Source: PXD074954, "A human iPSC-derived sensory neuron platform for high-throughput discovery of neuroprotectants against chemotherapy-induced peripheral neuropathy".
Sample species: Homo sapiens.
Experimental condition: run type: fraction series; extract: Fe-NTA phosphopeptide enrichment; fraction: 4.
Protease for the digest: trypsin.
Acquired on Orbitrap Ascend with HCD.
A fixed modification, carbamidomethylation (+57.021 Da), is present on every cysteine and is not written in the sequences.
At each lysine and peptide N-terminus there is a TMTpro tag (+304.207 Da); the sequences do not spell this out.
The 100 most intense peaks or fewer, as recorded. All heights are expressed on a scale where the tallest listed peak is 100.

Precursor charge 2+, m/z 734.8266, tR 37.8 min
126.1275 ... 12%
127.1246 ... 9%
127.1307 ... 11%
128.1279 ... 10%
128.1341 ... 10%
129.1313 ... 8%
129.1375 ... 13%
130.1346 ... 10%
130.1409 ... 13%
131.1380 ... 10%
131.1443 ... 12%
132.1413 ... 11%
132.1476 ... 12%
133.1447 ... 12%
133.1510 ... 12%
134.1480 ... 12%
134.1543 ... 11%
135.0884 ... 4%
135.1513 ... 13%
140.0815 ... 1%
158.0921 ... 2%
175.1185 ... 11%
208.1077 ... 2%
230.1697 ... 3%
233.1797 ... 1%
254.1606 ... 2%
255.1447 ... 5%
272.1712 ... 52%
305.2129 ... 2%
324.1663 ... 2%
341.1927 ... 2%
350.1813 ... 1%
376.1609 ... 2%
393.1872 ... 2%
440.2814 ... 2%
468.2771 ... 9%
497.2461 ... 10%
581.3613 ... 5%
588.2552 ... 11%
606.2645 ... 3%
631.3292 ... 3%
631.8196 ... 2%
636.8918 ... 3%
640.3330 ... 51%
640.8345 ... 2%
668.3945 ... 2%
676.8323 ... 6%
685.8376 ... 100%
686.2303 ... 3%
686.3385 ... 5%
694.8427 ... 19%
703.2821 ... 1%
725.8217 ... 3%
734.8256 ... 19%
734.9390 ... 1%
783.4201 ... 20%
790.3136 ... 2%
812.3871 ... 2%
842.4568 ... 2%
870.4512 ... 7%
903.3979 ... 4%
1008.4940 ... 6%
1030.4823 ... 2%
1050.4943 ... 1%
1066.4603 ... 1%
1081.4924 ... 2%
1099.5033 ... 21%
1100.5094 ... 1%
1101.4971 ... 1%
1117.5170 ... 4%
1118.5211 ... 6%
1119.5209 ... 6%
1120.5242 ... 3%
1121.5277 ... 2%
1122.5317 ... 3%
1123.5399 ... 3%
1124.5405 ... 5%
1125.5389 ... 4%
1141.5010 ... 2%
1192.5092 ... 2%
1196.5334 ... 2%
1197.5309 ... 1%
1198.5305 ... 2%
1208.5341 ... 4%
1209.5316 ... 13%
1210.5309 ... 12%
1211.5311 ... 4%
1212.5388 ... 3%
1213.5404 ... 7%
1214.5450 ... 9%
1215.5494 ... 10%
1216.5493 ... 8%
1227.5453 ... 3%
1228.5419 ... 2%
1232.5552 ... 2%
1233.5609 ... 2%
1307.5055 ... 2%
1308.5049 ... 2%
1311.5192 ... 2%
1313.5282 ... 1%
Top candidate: YLSDSCS[+79.9663]PR (confidence 99%)
Elemental formula: C52[13C]7H95N14[15N]2O23PS
Error: -0.2 ppm
Explained intensity: 66%
Backbone bonds with an ion: 8 of 8
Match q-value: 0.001
Precursor neutral mass: 1467.639 Da
Order taken from the database: none
Peak labels:
  126.13 reporter ion
  127.12 reporter ion
  127.13 reporter ion
  128.13 reporter ion
  128.13 reporter ion
  129.13 reporter ion
  129.14 reporter ion
  130.13 reporter ion
  130.14 reporter ion
  131.14 reporter ion
  131.14 reporter ion
  132.14 reporter ion
  132.15 reporter ion
  133.14 reporter ion
  133.15 reporter ion
  134.15 reporter ion
  134.15 reporter ion
  135.15 reporter ion
  158.09 y1-NH3
  175.12 y1
  254.16 y2-H2O
  255.14 y2-NH3
  272.17 y2
  305.21 cleaved tag
  341.19 y3-H3PO4
  440.28 a1
  468.28 b1
  581.36 b2
  588.26 y5-H3PO4
  668.39 b3
  685.84 precursor-H3PO4 2+
  686.23 y5
  686.34 precursor-H3PO4 2+ M+1
  703.28 y6-H3PO4
  725.82 precursor-H2O 2+
  734.83 precursor 2+
  783.42 b4
  790.31 y7-H3PO4
  842.46 a5
  870.45 b5
  903.40 y8-H3PO4
  1030.48 b6
  1099.50 b7-H3PO4
  1100.51 b7-H3PO4 M+1